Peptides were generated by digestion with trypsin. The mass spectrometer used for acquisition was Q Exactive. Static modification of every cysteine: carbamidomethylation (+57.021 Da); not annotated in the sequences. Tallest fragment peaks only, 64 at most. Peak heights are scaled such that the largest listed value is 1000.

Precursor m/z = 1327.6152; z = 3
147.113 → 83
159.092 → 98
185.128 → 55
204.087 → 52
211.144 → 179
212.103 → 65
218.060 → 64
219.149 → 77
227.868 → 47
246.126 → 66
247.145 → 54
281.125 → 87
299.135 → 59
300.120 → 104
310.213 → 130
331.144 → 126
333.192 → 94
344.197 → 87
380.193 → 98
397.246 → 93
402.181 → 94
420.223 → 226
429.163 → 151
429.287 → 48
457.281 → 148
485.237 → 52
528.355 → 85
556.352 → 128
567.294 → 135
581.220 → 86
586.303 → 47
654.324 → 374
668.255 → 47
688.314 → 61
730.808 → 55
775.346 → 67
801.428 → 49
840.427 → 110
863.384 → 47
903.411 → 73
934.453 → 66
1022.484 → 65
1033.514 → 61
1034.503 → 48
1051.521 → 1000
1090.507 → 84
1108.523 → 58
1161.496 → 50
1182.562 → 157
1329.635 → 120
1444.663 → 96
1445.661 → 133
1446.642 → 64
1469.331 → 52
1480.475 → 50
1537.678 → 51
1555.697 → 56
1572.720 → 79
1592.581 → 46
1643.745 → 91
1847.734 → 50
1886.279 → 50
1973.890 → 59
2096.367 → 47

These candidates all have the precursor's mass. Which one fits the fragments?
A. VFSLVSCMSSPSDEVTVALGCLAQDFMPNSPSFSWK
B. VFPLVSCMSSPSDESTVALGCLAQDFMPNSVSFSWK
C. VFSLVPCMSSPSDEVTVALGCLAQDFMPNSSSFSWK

B, i.e. VFPLVSCMSSPSDESTVALGCLAQDFMPNSVSFSWK. Compare the matched b and y ions: 6 for A, 19 for B and 8 for C.

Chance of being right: 99%
Labelled peaks: 147.11 (y_1+) | 333.19 (y_2+) | 420.22 (y_3+) | 567.29 (y_4+) | 654.32 (y_5+) | 840.43 (y_7+) | 1051.52 (y_9+) | 1182.56 (y_10+) | 1329.64 (y_11+) | 1444.66 (y_12+) | 1572.72 (y_13+) | 1643.75 (y_14+) | 1973.89 (y_17+) | 247.15 (b_2+) | 344.20 (b_3+) | 457.28 (b_4+) | 556.35 (b_5+) | 934.45 (b_8+) | 1108.52 (b_10+) | 1033.51 (y_9-H2O+) | 1034.50 (y_9-NH3+) | 1555.70 (y_13-NH3+) | 1090.51 (b_10-H2O+) | 219.15 (a_2+) | 429.29 (a_4+) | 528.36 (a_5+) | 185.13 (int AL) | 211.14 (int PL) | 212.10 (int PN) | 218.06 (int GC) | 281.13 (int PNS-H2O) | 299.14 (int PNS) | 300.12 (int PSD) | 310.21 (int PLV) | 331.14 (int LGC) | 397.25 (int PLVS) | 402.18 (int ALGC) | 429.16 (int PSDE) | 485.24 (int PNSVS) | 688.31 (int PLVSCM) | 159.09 (imm. W) | 1445.66 (y_12+ M+1)